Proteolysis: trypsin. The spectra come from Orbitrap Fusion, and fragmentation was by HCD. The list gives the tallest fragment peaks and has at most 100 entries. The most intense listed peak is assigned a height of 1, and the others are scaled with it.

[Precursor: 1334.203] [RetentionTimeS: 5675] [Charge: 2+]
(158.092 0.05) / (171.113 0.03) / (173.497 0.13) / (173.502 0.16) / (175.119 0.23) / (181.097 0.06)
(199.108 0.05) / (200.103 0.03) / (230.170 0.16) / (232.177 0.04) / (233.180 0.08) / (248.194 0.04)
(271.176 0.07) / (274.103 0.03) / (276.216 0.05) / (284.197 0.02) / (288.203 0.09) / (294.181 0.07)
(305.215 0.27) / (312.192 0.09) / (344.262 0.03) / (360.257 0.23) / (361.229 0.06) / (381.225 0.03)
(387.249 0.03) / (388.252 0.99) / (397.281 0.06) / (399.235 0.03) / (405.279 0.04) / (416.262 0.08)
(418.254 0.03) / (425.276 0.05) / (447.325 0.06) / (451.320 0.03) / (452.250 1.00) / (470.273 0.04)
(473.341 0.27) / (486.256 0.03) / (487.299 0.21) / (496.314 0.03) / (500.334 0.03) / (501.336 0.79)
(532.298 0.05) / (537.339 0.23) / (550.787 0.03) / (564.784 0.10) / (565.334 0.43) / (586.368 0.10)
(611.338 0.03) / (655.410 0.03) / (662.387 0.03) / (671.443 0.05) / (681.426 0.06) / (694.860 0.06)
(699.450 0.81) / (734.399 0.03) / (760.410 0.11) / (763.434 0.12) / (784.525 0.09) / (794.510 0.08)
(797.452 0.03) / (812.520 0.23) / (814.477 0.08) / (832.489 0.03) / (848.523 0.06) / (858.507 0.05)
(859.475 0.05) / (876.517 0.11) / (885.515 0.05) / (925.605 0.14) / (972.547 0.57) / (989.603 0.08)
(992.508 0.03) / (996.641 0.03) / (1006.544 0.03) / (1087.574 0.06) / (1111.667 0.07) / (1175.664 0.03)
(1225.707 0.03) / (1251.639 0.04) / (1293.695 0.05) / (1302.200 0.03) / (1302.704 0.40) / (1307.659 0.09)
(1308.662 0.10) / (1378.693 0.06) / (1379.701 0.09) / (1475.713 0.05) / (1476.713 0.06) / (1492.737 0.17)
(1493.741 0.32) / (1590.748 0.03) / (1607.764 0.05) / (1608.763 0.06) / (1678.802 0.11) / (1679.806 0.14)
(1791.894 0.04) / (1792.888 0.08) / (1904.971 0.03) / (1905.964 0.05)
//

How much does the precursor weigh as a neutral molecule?
A neutral mass of 2666.391 Da follows from (m/z − 1.00728) × 2.

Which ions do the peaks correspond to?
158.092 = y1-17 | 171.113 = int VA | 175.119 = y1 | 181.097 = int PT-18 | 199.108 = int PT | 200.103 = int AQ | 271.176 = y2-17 | 274.103 = int DSA | 284.197 = int LVA | 288.203 = y2 | 294.181 = int LPT-18 | 305.215 = cleaved tag | 312.192 = int LPT | 399.235 = y3-17 | 416.262 = y3 | 425.276 = int LPTI | 452.250 = b1 | 470.273 = y4-17 | 487.299 = y4 | 496.314 = int PTIIA | 501.336 = b2-64 | 537.339 = a2 | 565.334 = b2 | 586.368 = y5 | 611.338 = int PTIIAD | 662.387 = b3 | 699.450 = y6 | 763.434 = b4 | 797.452 = y7-17 | 812.520 = b5-64 | 814.477 = y7 | 848.523 = a5 | 858.507 = b5-18 | 876.517 = b5 | 885.515 = y8 | 925.605 = b6-64 | 972.547 = y9 | 989.603 = b6 | 996.641 = b7-64 | 1087.574 = y10 | 1111.667 = b8-64 | 1175.664 = b8 | 1225.707 = b9-64 | 1302.200 = p-64^2+ | 1307.659 = y12 | 1308.662 = y12 13C | 1378.693 = y13 | 1379.701 = y13 13C | 1475.713 = y14-17 | 1476.713 = y14-17 13C | 1492.737 = y14 | 1590.748 = y15-17 | 1607.764 = y15 | 1608.763 = y15 13C | 1678.802 = y16 | 1679.806 = y16 13C | 1791.894 = y17 | 1792.888 = y17 13C | 1904.971 = y18 | 1905.964 = y18 13C

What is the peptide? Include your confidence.
1) (tmtpro)-M(ox)LPTIIADNAGYDSADLVAQLR (0.99)

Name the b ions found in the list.
b1, b2, b3, b4, b5, b6 and b8.

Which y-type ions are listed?
y1, y2, y3, y4, y5, y6, y7, y8, y9, y10, y12, y13, y14, y15, y16, y17 and y18.

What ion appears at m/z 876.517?
mz=876.517; ion=b5; description=the first 5 residues (MLPTI), charge 1+

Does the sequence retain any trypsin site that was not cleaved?
Zero missed sites.